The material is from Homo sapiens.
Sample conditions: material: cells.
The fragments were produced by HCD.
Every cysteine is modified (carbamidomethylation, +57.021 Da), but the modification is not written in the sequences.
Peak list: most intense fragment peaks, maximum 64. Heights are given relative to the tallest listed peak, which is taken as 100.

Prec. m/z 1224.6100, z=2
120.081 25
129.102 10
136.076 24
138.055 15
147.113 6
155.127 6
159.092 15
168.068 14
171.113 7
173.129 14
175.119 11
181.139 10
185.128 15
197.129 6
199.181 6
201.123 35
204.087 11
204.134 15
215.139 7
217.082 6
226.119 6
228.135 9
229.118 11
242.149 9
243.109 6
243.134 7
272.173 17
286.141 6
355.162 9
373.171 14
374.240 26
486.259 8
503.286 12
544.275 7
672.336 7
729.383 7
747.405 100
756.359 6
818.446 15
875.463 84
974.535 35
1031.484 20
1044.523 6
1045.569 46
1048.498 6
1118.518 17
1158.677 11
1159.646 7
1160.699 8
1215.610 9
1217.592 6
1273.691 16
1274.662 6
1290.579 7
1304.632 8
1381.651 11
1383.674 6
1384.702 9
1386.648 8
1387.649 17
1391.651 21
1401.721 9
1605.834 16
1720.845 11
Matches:
1. SIGDINQDGFQDIAVGAPFEGLGK 0.99
Mods: none
Calculated mass: 2447.1969 Da
Precursor error: +3.5 ppm
Share of listed intensity explained: 64%
From protein: Integrin alpha-3 (ITGA3, P26006)
Location: 375-398
Species: Homo sapiens
Measured neutral mass: 2447.205 Da
Order not shown by the fragments: S1-I2, G3-D4, N6-Q7, G9-F10, P18-F19, G21-L22
Identified fragments: immonium F = 120.081; y1-H2O = 129.102; y1 = 147.113; internal-IG = 171.113; a2 = 173.129; internal-IA = 185.128; b2 = 201.123; y2 = 204.134; internal-GAP = 226.119; internal-IN = 228.135; internal-DI = 229.118; internal-NQ = 243.109; internal-IGD = 286.141; b4-H2O = 355.162; b4 = 373.171; y4 = 374.240; b5 = 486.259; y5 = 503.286; internal-PFEGL = 544.275; y7-H2O = 729.383; y7 = 747.405; y8 = 818.446; y9 = 875.463; y10 = 974.535; y11 = 1045.569; parent-H2O++ = 1215.610; y13 = 1273.691; b12 = 1290.579; y14-NH3 = 1384.702; y14 = 1401.721; y16 = 1605.834; y17 = 1720.845